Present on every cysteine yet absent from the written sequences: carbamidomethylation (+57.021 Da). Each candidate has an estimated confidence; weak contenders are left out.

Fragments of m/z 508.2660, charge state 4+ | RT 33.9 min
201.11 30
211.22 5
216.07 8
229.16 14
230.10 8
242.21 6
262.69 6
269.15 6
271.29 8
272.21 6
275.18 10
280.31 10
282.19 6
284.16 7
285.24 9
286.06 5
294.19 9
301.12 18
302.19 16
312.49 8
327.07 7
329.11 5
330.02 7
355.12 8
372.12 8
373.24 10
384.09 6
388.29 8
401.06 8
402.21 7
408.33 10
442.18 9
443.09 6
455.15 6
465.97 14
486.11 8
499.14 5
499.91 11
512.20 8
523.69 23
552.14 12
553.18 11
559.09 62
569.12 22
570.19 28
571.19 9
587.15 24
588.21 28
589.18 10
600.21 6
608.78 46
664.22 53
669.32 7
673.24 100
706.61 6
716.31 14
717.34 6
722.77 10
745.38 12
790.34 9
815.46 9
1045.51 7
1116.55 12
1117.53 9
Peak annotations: {"275.18": "y2", "388.29": "y3", "588.21": "y5", "716.31": "y6", "815.46": "y7", "465.97": "y8^2", "1045.51": "y9", "523.69": "y9^2", "1116.55": "y10", "559.09": "y10^2", "673.24": "y12^2", "722.77": "y13^2", "301.12": "b3", "372.12": "b4", "486.11": "b5", "587.15": "b6", "284.16": "b3-NH3", "355.12": "b4-NH3", "569.12": "b6-H2O", "669.32": "b7-NH3", "408.33": "y7^2 or b8^2", "570.19": "b6-NH3 or y5-H2O", "589.18": "y5 iso1", "717.34": "y6 iso1", "1117.53": "y10 iso1"}
Ranking:
#1 ANDANTVEVADDVKAELKK (confidence 0.99)
Mods: none
Intensity explained: 52%
Cleavages seen: 13 of 18
Organism: Bacillus subtilis
Neutral mass: 2029.035 Da
Order taken from the database: A1-D3, E8-V9, A15-E16

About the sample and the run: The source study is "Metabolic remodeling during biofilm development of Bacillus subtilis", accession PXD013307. The sample derives from Bacillus subtilis subsp. subtilis NCIB 3610 = ATCC 6051 = DSM 10. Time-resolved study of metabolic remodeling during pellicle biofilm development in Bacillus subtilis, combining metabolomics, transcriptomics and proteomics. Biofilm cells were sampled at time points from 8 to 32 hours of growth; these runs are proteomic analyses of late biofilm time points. Experimental condition: strain: NCIB 3610; material: pellicle biofilm cells; time: 32 h. Enzyme used for proteolysis: trypsin. Peptides were fragmented with HCD. Fragment tolerance: 0.5 m/z.